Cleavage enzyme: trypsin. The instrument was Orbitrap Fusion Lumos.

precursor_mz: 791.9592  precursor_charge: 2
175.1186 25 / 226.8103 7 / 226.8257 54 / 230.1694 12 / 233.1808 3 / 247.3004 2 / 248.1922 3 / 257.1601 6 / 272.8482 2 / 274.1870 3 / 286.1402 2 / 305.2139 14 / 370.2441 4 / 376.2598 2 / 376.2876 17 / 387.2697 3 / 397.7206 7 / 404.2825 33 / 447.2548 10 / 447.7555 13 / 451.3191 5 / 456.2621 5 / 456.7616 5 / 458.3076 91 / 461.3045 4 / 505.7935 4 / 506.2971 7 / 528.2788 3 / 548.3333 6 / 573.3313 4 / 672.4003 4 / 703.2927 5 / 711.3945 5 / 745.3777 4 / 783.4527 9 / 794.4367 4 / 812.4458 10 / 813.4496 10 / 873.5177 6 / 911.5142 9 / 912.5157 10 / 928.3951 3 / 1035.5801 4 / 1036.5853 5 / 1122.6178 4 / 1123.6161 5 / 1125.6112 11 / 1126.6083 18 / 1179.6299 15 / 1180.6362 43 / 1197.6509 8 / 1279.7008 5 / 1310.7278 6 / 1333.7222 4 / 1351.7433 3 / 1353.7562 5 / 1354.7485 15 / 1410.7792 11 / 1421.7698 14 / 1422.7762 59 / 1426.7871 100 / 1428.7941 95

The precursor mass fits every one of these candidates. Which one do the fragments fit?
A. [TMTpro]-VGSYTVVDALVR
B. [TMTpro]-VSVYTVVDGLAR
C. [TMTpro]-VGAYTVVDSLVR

Final answer: A, [TMTpro]-VGSYTVVDALVR. Ion types: b and y; matched: 16 for A, 3 for B and 7 for C.

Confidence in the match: 0.99
Identified fragments:
  175.1186 y1
  257.1601 y2-NH3
  274.1870 y2
  286.1402 internal VDA
  305.2139 whole tag
  370.2441 y3-NH3
  376.2876 a1
  387.2697 y3
  404.2825 b1
  458.3076 y4
  461.3045 b2
  548.3333 b3
  573.3313 y5
  672.4003 y6
  711.3945 b4
  783.4527 precursor-NH3 2+
  794.4367 b5-H2O
  812.4458 b5
  813.4496 b5 M+1
  911.5142 b6
  1035.5801 y9
  1036.5853 y9 M+1
  1122.6178 y10
  1123.6161 y10 M+1
  1125.6112 b8
  1179.6299 y11